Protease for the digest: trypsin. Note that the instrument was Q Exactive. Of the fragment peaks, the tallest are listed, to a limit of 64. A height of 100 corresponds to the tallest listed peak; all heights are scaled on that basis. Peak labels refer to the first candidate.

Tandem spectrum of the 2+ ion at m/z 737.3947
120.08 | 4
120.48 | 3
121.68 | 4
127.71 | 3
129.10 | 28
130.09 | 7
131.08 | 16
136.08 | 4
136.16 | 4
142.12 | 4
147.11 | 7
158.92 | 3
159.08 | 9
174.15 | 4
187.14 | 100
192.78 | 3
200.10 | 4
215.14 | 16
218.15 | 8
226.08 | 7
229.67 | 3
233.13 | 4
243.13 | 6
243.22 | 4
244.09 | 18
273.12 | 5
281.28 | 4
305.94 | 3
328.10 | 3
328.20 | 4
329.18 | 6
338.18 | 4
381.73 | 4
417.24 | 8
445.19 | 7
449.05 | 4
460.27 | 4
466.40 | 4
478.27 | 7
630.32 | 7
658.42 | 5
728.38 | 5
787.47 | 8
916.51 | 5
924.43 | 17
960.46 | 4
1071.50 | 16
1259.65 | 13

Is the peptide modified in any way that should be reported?
No, none to report.

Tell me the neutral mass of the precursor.
1472.775 Da, from (m/z − 1.00728) × 2.

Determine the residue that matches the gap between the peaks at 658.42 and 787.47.
The separation is 129.05, consistent with glutamate (E) at residue mass 129.04.

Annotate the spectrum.
147.11 -> y(1)+, 218.15 -> y(2)+, 417.24 -> y(4)+, 658.42 -> y(6)+, 787.47 -> y(7)+, 916.51 -> y(8)+, 1259.65 -> y(11)+, 630.32 -> y(11)++, 215.14 -> b(2)+, 445.19 -> b(4)+, 129.10 -> y(1)-H2O+, 130.09 -> y(1)-NH3+, 328.20 -> y(3)-H2O+, 329.18 -> y(3)-NH3+, 187.14 -> a(2)+, 200.10 -> internal AQ, 243.13 -> internal LE

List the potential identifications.
TIDDLEEKLAQAK - very strong, 99%